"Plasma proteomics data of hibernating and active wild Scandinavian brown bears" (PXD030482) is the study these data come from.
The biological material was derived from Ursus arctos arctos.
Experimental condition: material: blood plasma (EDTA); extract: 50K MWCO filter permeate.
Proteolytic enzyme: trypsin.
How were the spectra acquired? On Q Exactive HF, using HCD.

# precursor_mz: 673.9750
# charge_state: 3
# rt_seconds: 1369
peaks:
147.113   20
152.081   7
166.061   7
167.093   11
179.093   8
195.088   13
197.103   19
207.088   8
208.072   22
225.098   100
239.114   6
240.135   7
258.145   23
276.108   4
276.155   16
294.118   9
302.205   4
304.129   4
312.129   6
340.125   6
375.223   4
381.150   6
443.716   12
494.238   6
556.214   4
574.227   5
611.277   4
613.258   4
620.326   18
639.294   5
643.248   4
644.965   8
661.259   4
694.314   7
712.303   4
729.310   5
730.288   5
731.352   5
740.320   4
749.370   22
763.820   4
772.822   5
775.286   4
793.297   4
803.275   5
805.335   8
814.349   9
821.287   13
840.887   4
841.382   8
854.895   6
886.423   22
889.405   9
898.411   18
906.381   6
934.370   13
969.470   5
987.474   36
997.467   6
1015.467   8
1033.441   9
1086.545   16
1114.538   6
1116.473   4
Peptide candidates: no peptide assigned